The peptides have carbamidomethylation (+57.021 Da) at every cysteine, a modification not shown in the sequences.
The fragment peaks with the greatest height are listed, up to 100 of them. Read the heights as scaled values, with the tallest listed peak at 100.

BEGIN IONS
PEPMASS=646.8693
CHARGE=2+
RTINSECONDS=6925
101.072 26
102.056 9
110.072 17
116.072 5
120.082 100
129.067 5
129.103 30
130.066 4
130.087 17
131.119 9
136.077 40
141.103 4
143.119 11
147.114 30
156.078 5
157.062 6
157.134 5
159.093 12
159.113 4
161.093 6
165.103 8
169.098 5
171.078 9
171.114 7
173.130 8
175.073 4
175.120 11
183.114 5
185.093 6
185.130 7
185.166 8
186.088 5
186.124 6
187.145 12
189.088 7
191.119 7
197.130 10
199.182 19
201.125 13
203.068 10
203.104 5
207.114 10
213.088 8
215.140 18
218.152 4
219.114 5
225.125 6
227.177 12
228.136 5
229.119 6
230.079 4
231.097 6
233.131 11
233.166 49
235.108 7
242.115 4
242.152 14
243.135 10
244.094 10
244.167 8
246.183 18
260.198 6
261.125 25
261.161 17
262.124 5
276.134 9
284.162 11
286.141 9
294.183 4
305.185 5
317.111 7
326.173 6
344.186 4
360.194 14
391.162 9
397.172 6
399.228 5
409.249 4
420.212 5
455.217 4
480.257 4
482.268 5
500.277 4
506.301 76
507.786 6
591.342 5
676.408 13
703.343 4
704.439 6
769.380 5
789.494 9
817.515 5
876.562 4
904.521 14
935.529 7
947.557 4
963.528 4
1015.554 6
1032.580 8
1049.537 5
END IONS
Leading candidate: IFQDLGIPYVK
Chance of being right: 0.99
Other candidates: nothing close
Mods: none; Chemical formula: C63H97N13O16; Precursor mass error: +5.0 ppm; Backbone bonds with an ion: 8 of 10; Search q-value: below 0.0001; Order taken from the database: I1-F2, G6-I7
Identified fragments: 147.114 [y1]; 246.183 [y2]; 409.249 [y3]; 506.301 [y4]; 676.408 [y6]; 789.494 [y7]; 904.521 [y8]; 1032.580 [y9]; 261.161 [b2]; 129.103 [y1-18]; 130.087 [y1-17]; 1015.554 [y9-17]; 507.786 [y9-18^2]; 233.166 [a2]; 286.141 [int(DLG)]; 360.194 [int(PYV)]; 391.162 [int(FQD)]; 399.228 [int(DLGI)]; 101.072 [imm(Q)]; 120.082 [imm(F)]; 136.077 [imm(Y)]

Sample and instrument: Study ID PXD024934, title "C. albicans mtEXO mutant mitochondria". The sample was taken from Candida albicans. The proteins had been digested by trypsin. The instrument in this experiment was LTQ Orbitrap Elite; ions were fragmented by HCD.